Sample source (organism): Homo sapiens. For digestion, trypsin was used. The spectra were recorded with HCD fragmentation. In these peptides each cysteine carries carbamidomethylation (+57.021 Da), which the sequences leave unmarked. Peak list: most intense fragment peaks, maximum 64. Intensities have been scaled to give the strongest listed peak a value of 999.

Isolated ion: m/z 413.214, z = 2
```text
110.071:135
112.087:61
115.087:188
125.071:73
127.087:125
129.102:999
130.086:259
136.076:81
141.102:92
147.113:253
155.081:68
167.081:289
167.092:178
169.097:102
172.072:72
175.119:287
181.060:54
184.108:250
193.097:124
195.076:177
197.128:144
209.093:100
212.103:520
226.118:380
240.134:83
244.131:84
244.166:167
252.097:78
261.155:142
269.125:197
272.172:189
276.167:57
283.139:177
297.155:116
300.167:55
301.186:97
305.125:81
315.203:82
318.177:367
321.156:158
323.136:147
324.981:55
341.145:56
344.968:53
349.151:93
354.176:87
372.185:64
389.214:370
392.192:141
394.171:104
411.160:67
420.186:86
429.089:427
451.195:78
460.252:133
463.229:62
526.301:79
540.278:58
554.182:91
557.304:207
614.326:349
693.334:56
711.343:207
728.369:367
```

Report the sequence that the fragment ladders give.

Taking the precursor at m/z 413.214 with its charge of 2+, we get a neutral mass of 824.413 Da.

The y ions, taken from the C-terminus, build up from water plus a proton (19.018):
y1 147.113: +128.095 = K
y2 261.155: +114.042 = N
y3 318.177: +57.022 = G
y4 389.214: +71.037 = A
y5 460.252: +71.038 = A
y6 557.304: +97.052 = P
y7 614.326: +57.022 = G
y8 728.369: +114.043 = N
The whole peptide (MH+) lies 97.05 above the last y ion, matching P

Take a proton (1.007) as the start and read the b series from the N-terminus:
b2 212.103: +211.096 = a mass that would fit N + P
b3 269.125: +57.022 = G

The matched sequence, PNGPAAGNK, has a theoretical mass of 824.414 Da.

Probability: 99%
Fragment annotation:
internal-GP-CO	127.087
y1-H2O	129.102
y1-NH3	130.086
internal-PA-CO	141.102
y1	147.113
internal-GP	155.081
internal-PA	169.097
internal-NG	172.072
a2	184.108
b2-NH3	195.076
b2	212.103
internal-GPA	226.118
internal-PAA	240.134
y2-NH3	244.131
b3-NH3	252.097
y2	261.155
b3	269.125
internal-GPAA	297.155
y3-H2O	300.167
y3	318.177
b4-NH3	349.151
y4-NH3	372.185
y4	389.214
b5-NH3	420.186
y5	460.252
y6-NH3	540.278
y6	557.304
y7	614.326
y8-NH3	711.343
y8	728.369